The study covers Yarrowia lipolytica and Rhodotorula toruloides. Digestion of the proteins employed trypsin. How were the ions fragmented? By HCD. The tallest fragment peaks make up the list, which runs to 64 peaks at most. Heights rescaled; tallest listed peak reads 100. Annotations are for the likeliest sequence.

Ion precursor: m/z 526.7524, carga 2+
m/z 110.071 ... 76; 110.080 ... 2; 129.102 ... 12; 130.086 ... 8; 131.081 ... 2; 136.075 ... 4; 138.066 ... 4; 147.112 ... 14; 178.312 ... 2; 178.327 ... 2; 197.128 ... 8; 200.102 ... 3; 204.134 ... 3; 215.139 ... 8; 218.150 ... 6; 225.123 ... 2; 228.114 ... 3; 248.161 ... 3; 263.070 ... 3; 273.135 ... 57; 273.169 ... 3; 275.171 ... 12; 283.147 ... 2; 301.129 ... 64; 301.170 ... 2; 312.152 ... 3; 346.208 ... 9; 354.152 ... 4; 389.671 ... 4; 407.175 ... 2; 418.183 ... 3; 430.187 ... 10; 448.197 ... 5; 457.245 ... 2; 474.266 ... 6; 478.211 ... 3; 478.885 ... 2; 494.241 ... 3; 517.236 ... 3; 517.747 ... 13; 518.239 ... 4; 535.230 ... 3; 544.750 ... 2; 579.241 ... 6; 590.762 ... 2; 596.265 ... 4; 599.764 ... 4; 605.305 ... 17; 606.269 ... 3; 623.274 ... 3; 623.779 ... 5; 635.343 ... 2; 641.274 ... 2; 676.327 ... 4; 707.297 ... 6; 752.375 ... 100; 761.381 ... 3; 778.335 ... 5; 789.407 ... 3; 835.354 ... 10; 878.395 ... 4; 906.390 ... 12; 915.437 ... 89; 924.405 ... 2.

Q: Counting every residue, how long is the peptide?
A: Peptide length = 9 residues.

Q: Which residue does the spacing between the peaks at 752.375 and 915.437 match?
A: The gap is 163.062, which matches tyrosine (Y), residue mass 163.063.

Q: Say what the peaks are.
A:
752.375: y7
915.437: y8
110.071: Imm-H
301.129: b2
273.135: a2
605.305: y6
147.112: y1
517.747: precursor-H2O 2+
129.102: y1-H2O
906.390: b8
275.171: y3
430.187: b3-H2O
835.354: b7
346.208: y4
130.086: y1-NH3
474.266: y5
579.241: b4
707.297: b5
218.150: y2
448.197: b3
778.335: b6
354.152: b5 2+
518.239: precursor-NH3 2+
389.671: b6 2+
136.075: Imm-Y
878.395: a8
418.183: b7 2+
478.211: int. FMQA
200.102: int. QA
407.175: int. FMQ
457.245: y5-NH3

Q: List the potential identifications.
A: HYFMQAGAK
Conf.: very high, 99%

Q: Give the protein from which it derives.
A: Putative WD repeat protein (FGENESH: predicted gene_16.119, A0A0K3CRA4, Rhodotorula toruloides), residues 277 to 285 (other genes whose proteins hold it: 2).

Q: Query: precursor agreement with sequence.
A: Calculated m/z 526.7527 implies an error of -0.7 ppm.

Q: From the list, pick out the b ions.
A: b2, b3, b4, b5, b6, b7 and b8.